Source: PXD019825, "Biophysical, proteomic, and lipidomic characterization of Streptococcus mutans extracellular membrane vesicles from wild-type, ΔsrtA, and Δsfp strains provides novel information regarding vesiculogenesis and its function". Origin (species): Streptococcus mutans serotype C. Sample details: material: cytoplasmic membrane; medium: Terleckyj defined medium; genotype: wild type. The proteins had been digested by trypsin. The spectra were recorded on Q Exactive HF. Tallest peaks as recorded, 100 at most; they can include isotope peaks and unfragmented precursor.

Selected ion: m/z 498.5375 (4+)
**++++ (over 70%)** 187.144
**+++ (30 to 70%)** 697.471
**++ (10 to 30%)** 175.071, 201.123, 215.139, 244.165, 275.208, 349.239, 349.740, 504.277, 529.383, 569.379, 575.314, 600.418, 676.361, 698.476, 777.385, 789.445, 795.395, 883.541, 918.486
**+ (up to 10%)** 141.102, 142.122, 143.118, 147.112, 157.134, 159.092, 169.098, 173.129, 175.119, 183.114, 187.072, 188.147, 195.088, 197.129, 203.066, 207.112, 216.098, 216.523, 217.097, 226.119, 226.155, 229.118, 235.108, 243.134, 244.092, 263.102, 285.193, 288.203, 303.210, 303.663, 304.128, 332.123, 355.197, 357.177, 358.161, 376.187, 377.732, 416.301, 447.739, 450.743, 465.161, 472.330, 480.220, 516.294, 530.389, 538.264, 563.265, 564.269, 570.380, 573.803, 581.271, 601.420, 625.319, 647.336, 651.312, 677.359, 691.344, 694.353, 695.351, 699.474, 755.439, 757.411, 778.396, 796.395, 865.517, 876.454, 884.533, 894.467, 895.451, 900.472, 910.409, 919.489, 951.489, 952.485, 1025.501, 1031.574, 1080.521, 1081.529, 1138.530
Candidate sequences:
1) TITIGHEGVTVGEPAIIRK	0.99
Modifications: none
Calculated mass: 1990.1211 Da
Bond coverage: 8 of 18
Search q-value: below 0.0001
From protein: Peptide synthetase (SMU_1345c, Q8DTJ2)
Location: 325-343
Taxon: Streptococcus mutans
Peaks accounted for: y1 147.112; y2 303.210; y3 416.301; y4 529.383; y5 600.418; y6 697.471; y6 2+ 349.239; y8 883.541; b2 215.139; y8-H2O 865.517; b2-H2O 197.129; a2 187.144; a2 isotope 188.147; y6 2+ isotope 349.740; y4 isotope 530.389; y5 isotope 601.420; y6 isotope 698.476; y6 2nd isotope 699.474
Likely interfering peptide: DSFDIELTAGGDKK, charge 3, m/z 499.24; its peaks: b2 203.066; y2 275.208; b4 465.161; y5 504.277; y6 575.314; y7 676.361; y8 789.445; y9 918.486; y10 1031.574